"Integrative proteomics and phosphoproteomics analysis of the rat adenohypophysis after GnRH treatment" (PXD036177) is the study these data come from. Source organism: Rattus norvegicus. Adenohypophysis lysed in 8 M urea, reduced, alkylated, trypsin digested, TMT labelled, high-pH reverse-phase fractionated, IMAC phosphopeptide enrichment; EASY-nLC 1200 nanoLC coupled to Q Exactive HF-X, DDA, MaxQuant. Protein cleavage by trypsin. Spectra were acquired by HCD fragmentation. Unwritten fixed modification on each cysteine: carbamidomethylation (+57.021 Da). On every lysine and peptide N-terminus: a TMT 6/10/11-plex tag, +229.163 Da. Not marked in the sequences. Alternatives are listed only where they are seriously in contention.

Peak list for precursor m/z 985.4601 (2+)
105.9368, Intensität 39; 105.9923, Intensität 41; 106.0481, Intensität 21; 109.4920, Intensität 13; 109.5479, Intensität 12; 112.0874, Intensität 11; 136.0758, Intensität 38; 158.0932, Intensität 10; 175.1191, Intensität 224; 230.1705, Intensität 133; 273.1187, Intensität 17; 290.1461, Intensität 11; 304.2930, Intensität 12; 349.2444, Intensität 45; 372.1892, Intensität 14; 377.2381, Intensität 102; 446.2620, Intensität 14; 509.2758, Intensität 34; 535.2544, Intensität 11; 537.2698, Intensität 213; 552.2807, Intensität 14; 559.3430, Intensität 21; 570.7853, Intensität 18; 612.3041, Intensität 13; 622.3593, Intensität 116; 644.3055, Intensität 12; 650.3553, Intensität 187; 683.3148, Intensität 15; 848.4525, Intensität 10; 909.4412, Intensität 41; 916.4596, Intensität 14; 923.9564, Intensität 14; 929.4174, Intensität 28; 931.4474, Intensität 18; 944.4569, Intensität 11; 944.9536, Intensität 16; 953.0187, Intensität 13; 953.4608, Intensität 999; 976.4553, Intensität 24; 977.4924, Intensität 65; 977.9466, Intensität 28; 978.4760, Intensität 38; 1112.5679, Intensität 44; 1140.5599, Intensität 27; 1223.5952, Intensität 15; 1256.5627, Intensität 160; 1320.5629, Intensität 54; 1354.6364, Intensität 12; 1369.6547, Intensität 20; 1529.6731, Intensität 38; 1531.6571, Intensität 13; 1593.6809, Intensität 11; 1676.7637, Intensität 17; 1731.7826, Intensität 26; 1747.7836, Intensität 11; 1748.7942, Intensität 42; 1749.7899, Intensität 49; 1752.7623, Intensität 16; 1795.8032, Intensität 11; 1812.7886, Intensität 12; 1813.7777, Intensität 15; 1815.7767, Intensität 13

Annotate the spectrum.
| m/z | ion |
|---|---|
| 175.1191 | y1 |
| 290.1461 | y2 |
| 552.2807 | y4 |
| 683.3148 | y5 |
| 1320.5629 | y10 |
| 1593.6809 | y12 |
| 377.2381 | b1 |
| 537.2698 | b2 |
| 650.3553 | b3 |
| 848.4525 | b5 |
| 977.4924 | b6 |
| 1140.5599 | b7 |
| 1795.8032 | b12 |
| 158.0932 | y1-NH3 |
| 273.1187 | y2-NH3 |
| 372.1892 | y3-NH3 |
| 535.2544 | y4-NH3 |
| 929.4174 | y7-CH4SO |
| 1256.5627 | y10-CH4SO |
| 1369.6547 | y11-CH4SO |
| 1529.6731 | y12-CH4SO |
| 1223.5952 | b8-CH4SO |
| 1354.6364 | b9-CH4SO |
| 349.2444 | a1 |
| 509.2758 | a2 |
| 622.3593 | a3 |
| 1112.5679 | a7 |
| 953.4608 | prec-CH4SO++ |
| 976.4553 | prec-H2O++ |
| 112.0874 | imm(R-NH3) |
| 136.0758 | imm(Y) |
| 230.1705 | tag ion |

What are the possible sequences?
FCIPTEYM[+15.9949]MYVDR
Reliability: very strong, 98%

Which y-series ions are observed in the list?
y1, y2, y4, y5, y10 and y12.